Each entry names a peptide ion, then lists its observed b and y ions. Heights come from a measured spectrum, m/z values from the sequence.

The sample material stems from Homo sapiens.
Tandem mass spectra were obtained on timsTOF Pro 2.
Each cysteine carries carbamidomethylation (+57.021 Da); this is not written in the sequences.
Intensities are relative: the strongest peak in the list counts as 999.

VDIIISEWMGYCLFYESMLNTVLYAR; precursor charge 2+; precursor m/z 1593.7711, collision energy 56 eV
522.303	192	y4
1080.587	403	y9
1144.571	192	b10
1167.619	999	y10
1296.662	423	y11
1307.634	192	b11

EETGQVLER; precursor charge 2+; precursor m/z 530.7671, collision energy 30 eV
259.092	422	b2
304.162	62	y2
360.140	136	b3
417.162	149	b4
417.246	931	y3
516.314	919	y4
644.373	472	y5
701.394	999	y6
802.442	919	y7
931.484	428	y8

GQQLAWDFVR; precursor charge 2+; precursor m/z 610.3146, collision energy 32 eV
186.087	631	b2
314.146	999	b3
421.256	389	y3
498.267	368	b5
536.283	494	y4
722.362	631	y5
793.399	389	y6
906.483	400	y7
1034.542	137	y8

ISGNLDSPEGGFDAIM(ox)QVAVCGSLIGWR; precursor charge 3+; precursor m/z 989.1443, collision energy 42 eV
266.156	622	y4(2+)
361.198	180	y2
372.188	540	b4
418.220	950	y3
485.272	164	b5
531.304	999	y4
600.299	884	b6
644.388	852	y5
687.331	360	b7
731.420	164	y6
746.874	213	y13(2+)
788.441	180	y7
913.426	557	b9
948.472	491	y8
1027.003	164	y19(2+)
1047.540	426	y9
1118.578	835	y10
1174.537	720	b12
1217.646	475	y11
1289.564	164	b13

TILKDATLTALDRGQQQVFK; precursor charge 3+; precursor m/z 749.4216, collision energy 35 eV
294.181	468	y2
328.223	291	b3
393.250	801	y3
495.778	677	y8(2+)
514.803	302	b10(2+)
521.308	406	y4
571.345	500	b5
628.858	614	b12(2+)
642.382	406	b6
645.352	104	y11(2+)
649.367	312	y5
695.875	541	y12(2+)
706.909	302	b13(2+)
735.420	645	b14(2+)
743.430	250	b7
802.941	531	y14(2+)
838.460	104	y15(2+)
856.514	104	b8
863.478	281	b16(2+)
895.973	999	y16(2+)
927.508	770	b17(2+)
957.562	114	b9
960.021	104	y17(2+)
977.042	437	b18(2+)
990.548	375	y8
1016.563	822	y18(2+)
1050.576	229	b19(2+)
1141.683	354	b11
1218.659	104	y10
1469.832	104	b14

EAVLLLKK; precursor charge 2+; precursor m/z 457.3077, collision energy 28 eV
275.208	805	y2
300.155	835	b3
388.292	432	y3
501.376	999	y4
614.460	790	y5
713.528	149	y6
784.565	149	y7

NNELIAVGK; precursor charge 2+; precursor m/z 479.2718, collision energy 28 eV
204.134	145	y2
303.203	232	y3
358.136	236	b3
374.240	291	y4
471.220	201	b4
487.324	999	y5
600.408	201	y6
655.341	39	b6
729.451	287	y7
843.493	161	y8

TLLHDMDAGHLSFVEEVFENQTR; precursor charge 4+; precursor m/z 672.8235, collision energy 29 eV
276.167	450	y2
397.693	579	y6(2+)
404.225	430	y3
465.282	709	b4
518.268	889	y4
546.251	480	b10(2+)
580.309	110	b5
602.793	360	b11(2+)
646.309	110	b12(2+)
647.311	759	y5
711.349	110	b6
719.843	999	b13(2+)
769.377	659	b14(2+)
794.379	460	y6
833.898	130	b15(2+)
893.448	260	y7
898.420	809	b16(2+)
947.954	220	b17(2+)
1021.488	220	b18(2+)
1091.494	200	b10

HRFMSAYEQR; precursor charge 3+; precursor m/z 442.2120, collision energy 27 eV
294.167	424	b2
298.145	496	y4(2+)
303.178	352	y2
330.158	192	b5(2+)
432.220	999	y3
441.236	168	b3
572.276	168	b4
594.285	88	y9(2+)
595.283	999	y4
659.308	232	b5
666.321	240	y5
730.345	192	b6
753.353	80	y6
884.393	192	y7

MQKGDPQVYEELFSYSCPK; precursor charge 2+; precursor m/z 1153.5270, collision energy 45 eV
260.106	999	b2
560.250	153	b5
1001.476	333	y8
1130.519	347	y9
1259.561	139	y10

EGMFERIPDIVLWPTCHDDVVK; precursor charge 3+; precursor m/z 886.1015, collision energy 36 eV
345.250	343	y3
436.700	382	y7(2+)
487.224	98	y8(2+)
535.750	783	y9(2+)
538.247	500	b9(2+)
594.223	264	b5
594.790	999	b10(2+)
628.790	598	y10(2+)
644.324	735	b11(2+)
685.332	696	y11(2+)
700.866	617	b12(2+)
712.362	715	y6
734.866	118	y12(2+)
793.905	343	b13(2+)
842.432	333	b14(2+)
872.393	979	y7
972.971	98	b16(2+)
973.441	353	y8
1032.041	235	y17(2+)
1070.494	852	y9
1075.488	255	b9
1188.572	304	b10
1206.062	108	b20(2+)
1256.573	284	y10
1287.640	108	b11
1369.657	98	y11
1400.724	333	b12
1586.804	255	b13

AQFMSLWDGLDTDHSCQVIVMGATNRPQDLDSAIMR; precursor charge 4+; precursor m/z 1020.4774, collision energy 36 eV
347.171	155	b3
478.212	605	b4
565.244	324	b5
822.910	633	y15(2+)
994.506	999	y18(2+)
1108.070	155	y20(2+)